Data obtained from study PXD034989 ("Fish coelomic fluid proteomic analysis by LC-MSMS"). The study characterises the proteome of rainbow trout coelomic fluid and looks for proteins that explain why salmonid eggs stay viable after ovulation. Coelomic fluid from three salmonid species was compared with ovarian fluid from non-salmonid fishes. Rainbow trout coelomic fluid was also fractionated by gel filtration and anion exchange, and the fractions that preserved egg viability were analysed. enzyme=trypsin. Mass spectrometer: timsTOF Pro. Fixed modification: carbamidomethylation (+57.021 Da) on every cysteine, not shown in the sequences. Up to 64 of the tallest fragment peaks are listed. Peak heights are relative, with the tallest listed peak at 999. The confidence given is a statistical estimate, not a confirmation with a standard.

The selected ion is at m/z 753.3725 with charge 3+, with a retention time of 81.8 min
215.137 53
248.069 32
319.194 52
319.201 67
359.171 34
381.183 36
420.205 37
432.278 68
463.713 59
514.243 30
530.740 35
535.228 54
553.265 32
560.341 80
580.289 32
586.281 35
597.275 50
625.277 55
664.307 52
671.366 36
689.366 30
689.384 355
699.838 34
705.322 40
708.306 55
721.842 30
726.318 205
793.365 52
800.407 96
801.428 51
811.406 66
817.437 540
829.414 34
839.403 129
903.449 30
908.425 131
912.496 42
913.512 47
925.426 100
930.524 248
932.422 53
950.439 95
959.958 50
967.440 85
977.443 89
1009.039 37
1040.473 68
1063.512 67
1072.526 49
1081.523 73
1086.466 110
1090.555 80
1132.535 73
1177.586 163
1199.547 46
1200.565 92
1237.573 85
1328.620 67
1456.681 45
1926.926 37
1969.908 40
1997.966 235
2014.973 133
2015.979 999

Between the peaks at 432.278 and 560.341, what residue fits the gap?
Between the peaks lies a gap of 128.063, matching glutamine (Q), for which the residue mass is 128.059.

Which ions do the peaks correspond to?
{"319.20": "y3 +TAK", "432.28": "y4 +L", "560.34": "y5 +Q", "689.38": "y6 +E", "817.44": "y7 +Q", "930.52": "y8 +L", "1090.56": "y9 +C", "1177.59": "y10 +S", "829.41": "y14++", "959.96": "y16++ +NF", "2015.98": "y17 +P", "1081.52": "b9", "671.37": "y6-H2O", "800.41": "y7-NH3", "913.51": "y8-NH3", "1072.53": "y9-H2O", "580.29": "y10-H2O++", "1997.97": "y17-H2O", "950.44": "b8-H2O", "1063.51": "b9-H2O", "215.14": "a2", "248.07": "internal SC", "359.17": "internal PNF", "726.32": "internal PNFHET"}

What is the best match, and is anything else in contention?
- ELPNFHETLSCLQEQLTAK, probability 98%